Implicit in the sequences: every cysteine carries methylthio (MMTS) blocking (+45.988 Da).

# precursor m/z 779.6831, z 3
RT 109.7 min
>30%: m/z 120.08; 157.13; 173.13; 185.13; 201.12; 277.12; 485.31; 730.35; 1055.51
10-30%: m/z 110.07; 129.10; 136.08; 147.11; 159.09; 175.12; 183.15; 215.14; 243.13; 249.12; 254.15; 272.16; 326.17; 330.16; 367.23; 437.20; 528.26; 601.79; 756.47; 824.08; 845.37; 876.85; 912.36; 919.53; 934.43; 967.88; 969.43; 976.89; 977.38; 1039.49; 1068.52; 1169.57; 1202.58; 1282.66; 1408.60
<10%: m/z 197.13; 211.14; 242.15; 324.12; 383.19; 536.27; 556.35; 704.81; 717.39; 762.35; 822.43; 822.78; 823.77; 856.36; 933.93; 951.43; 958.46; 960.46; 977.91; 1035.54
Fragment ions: 175.12 = y(1) +R | 324.12 = y(2) +C | 437.20 = y(3) +L | 536.27 = y(4) +V | 730.35 = y(6) +GH | 845.37 = y(7) +D | 958.46 = y(8) +L | 1055.51 = y(9) +P | 528.26 = y(9)^2 | 1202.58 = y(10) +F | 601.79 = y(10)^2 | 1408.60 = y(12) +GC | 704.81 = y(12)^2 | 876.85 = y(15)^2 +DDN | 912.36 = y(16)^2 +A | 976.89 = y(17)^2 +E | 185.13 = b(2) +AL | 272.16 = b(3) +S | 967.88 = y(17)-18^2 | 254.15 = b(3)-18 | 367.23 = b(4)-18 | 969.43 = b(10)-17 | 157.13 = a(2) | 173.13 = internal LS-28 | 183.15 = internal PL-28 | 201.12 = internal LS | 211.14 = internal PL | 215.14 = internal IE-28 | 243.13 = internal IE | 326.17 = internal PLD | 330.16 = internal SIE | 383.19 = internal PLDG | 110.07 = immonium H | 120.08 = immonium F
Matches:
* ALSIEADDNGCFPLDGHVLCR [very likely]
Formula: C97H153N27O32S4 | Calculated mass: 2336.0058 Da | Matched intensity: 64% | Cleavages seen: 15 of 20 | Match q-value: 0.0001 | Neutral mass: 2336.027 Da | Residues whose order the peaks leave open: A1-L2, D7-N9, G10-C11, G16-H17

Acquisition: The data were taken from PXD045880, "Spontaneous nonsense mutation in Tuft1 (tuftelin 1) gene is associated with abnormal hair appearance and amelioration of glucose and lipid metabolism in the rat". Species of origin: Rattus norvegicus. The sample: strain: BXH6 recombinant inbred; material: liver; genotype: Tuft1 nonsense mutant. Protein cleavage by trypsin. Which instrument and fragmentation? Orbitrap Exploris 480 and HCD.